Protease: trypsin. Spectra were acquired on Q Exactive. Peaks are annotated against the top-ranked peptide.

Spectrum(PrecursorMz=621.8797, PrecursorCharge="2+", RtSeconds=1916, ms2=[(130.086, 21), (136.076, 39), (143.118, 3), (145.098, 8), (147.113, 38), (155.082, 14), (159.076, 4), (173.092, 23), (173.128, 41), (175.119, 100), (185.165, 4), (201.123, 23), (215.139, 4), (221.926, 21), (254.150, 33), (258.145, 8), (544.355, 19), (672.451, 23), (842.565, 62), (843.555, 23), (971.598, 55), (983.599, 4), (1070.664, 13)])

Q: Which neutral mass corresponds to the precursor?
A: In daltons, 1241.745, from (m/z − 1.00728) × 2.

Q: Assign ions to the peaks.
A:
y(1) +R 175.119
y(4) +QLK 544.355
y(5) +K 672.451
y(8) +EGL 971.598
y(9) +V 1070.664
b(2) +AT 173.092
b(2)-H2O 155.082
b(3)-H2O 254.150
a(2) 145.098
internal TV-CO 173.128
internal TV 201.123

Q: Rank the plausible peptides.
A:
- ATVEGLKQLKR (very high, 99%)

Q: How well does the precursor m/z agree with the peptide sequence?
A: m/z (calc) = 621.8801; error = -0.6 ppm.

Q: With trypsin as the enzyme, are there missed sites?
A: The sequence shows 2: after K7 and K10.

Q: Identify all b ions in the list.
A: b2.